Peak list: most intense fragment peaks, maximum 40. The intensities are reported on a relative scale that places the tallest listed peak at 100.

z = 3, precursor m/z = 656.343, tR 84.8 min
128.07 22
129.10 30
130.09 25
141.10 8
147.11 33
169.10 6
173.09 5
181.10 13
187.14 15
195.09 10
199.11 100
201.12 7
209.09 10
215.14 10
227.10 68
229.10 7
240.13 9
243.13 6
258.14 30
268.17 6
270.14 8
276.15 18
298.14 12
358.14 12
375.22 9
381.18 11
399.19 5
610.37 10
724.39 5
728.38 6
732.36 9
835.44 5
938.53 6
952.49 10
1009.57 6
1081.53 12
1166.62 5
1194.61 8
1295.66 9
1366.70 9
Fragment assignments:
mz,ion
128.07,a1
129.10,y1-H2O
130.09,y1-NH3
147.11,y1
173.09,int AT
187.14,int TL-CO
199.11,a2
209.09,b2-H2O
215.14,int TL
227.10,b2
229.10,int PM
243.13,int LE
258.14,y2-H2O
270.14,a3
276.15,y2
298.14,b3
358.14,int PME
375.22,y3
381.18,b4-H2O
399.19,b4
728.38,y12^2+
732.36,y6
835.44,y14^2+
Sequence: (+26.02)-EAATLEVERPLPMEVEK 90%
Monoisotopic mass: 1966.0081 Da
Explained intensity: 77%
Bond coverage: 8 of 16
From protein: Hepatoma-derived growth factor (HDGF, P51858)
Protein positions: 181-197
Order taken from the database: E1-A2, E6-L11, P12-E14

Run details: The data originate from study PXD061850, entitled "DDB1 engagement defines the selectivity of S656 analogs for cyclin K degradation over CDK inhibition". The biological material was derived from Homo sapiens. The proteins underwent trypsin digestion. For these measurements the instrument was Q Exactive HF and fragmentation was done by HCD.